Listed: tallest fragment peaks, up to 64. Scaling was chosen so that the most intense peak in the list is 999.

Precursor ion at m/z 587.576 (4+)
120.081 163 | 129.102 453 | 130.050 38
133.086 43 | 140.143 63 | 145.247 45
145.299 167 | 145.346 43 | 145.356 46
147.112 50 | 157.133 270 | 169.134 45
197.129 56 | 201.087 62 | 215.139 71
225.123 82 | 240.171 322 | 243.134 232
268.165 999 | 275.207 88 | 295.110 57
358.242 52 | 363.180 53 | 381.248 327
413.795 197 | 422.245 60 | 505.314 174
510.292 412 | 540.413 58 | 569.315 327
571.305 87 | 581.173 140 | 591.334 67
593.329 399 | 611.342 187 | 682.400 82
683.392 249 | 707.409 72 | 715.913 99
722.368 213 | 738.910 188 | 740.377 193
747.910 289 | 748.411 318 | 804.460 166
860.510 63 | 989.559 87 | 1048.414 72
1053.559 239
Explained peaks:
- 147.11: y1
- 275.21: y2
- 422.25: y3
- 569.32: y4
- 682.40: y5
- 591.33: y9^2
- 683.39: y11^2
- 747.91: y12^2
- 804.46: y13^2
- 268.17: b2
- 381.25: b3
- 510.29: b4
- 611.34: b5
- 740.38: b6
- 1053.56: b9
- 129.10: y1-H2O
- 505.31: y4-CH4SO
- 715.91: y12-CH4SO^2
- 738.91: y12-H2O^2
- 593.33: b5-H2O
- 722.37: b6-H2O
- 240.17: a2
- 201.09: int. EA
- 215.14: int. LE-CO
- 225.12: int. LE-H2O
- 243.13: int. LE
- 295.11: int. FM(ox)
- 120.08: immonium F
- 748.41: y12^2+i
Top hit: (+26)-LQLETEIEALKEELLFM(ox)KK (0.90)
Mods: an acetaldehyde adduct on the N-terminus and oxidation on M17; Theoretical neutral mass: 2346.2756 Da; Share of listed intensity explained: 79%; Backbone bonds with an ion: 14 of 18; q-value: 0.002; Source protein: Keratin, type I cytoskeletal 18 (KRT18, P05783); Protein positions: 197-215

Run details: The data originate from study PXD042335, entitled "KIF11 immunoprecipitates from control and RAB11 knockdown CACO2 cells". Taxonomy: Homo sapiens. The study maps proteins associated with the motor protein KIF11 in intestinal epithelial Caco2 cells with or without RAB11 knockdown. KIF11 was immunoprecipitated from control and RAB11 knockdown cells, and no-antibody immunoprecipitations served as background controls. Recorded for this sample: strain: Caco2; material: cell lysate immunoprecipitate; genotype: RAB11 knockdown; treatment: anti-KIF11 immunoprecipitation. The enzyme used for digestion was trypsin. The measurements used Q Exactive HF as the mass spectrometer and HCD for fragmentation.